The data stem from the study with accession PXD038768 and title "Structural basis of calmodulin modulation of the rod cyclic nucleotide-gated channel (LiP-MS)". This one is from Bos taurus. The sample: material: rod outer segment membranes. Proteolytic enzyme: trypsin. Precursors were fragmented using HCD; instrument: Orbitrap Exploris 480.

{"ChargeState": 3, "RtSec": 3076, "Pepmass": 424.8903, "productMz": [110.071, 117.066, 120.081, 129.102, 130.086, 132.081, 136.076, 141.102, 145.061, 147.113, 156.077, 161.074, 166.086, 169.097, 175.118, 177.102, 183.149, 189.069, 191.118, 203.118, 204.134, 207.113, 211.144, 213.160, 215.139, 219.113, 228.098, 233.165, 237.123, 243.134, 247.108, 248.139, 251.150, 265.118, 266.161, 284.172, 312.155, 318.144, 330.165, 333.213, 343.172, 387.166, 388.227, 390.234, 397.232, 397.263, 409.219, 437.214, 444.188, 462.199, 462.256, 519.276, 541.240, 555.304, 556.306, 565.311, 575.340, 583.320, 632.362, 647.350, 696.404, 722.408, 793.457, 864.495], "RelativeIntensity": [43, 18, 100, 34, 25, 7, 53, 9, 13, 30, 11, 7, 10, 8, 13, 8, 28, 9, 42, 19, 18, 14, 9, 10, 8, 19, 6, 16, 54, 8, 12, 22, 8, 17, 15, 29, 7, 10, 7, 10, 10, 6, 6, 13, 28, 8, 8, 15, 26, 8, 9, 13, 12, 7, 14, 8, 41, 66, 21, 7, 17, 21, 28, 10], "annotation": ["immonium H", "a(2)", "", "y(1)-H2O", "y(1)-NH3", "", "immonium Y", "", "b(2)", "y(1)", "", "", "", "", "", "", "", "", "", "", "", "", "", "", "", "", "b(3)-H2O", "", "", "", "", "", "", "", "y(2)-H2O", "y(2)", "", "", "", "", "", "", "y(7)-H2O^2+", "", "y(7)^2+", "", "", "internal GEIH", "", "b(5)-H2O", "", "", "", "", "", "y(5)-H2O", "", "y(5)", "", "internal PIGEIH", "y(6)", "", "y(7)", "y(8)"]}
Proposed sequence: GSTYAPIGEIHK
Estimated confidence: 99%
Other contenders: nothing close
Modifications: none
Chemical formula: C57H89N15O18
Theoretical neutral mass: 1271.6510 Da
Precursor mass error: -1.5 ppm
Matched intensity: 39%
Bond coverage: 7 of 11
Protein: Calcium-transporting ATPase (ATP2A2, A0AAA9T933)
Organism: Bos taurus
Measured neutral mass: 1271.649 Da